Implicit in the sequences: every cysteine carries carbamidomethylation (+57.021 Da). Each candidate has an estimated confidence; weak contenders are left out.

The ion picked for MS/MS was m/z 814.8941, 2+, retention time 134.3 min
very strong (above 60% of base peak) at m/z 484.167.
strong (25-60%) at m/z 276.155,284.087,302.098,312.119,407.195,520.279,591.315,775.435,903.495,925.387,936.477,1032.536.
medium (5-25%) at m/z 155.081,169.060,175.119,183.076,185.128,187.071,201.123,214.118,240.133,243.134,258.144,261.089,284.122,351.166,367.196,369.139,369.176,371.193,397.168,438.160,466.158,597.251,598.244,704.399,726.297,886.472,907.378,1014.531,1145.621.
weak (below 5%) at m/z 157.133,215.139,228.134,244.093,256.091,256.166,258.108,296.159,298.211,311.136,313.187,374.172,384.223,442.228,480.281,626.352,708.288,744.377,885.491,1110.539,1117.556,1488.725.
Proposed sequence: [Gln->pyro-Glu]-QAEGDLEQALALMEK - secure
Theoretical neutral mass: 1627.7763 Da; Precursor mass error: -1.7 ppm; Explained intensity: 83%; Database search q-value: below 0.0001; Taxon: Ruegeria pomeroyi; Precursor neutral mass: 1627.774 Da; Order taken from the database: Q1-A2, E14-K15
Annotated peaks:
a2	155.081
internal AL-CO	157.133
internal EG-H2O	169.060
b2	183.076
internal AL	185.128
internal EG	187.071
internal LE-CO	215.139
internal LE	243.134
internal ALA	256.166
internal EQ	258.108
y2-H2O	258.144
internal ME	261.089
y2	276.155
internal EGD-H2O	284.087
a3	284.122
internal LAL	298.211
internal EGD	302.098
b3	312.119
internal QAL	313.187
b4	369.139
internal LEQ	371.193
internal LME	374.172
internal QALA	384.223
y3	407.195
internal LEQA	442.228
b5-H2O	466.158
b5	484.167
y4	520.279
y5	591.315
b6	597.251
y6	704.399
b7-H2O	708.288
b7	726.297
y7	775.435
y8-H2O	885.491
y8-NH3	886.472
y8	903.495
b9-H2O	907.378
b9	925.387
y9-H2O	1014.531
y9	1032.536
y10	1145.621

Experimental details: The study covers Alteromonas macleodii and Ruegeria pomeroyi DSS-3. Experimental condition: strain: DSS-3; material: cells; medium: acetate. Digestion enzyme: trypsin. The measurements were made on Orbitrap Fusion.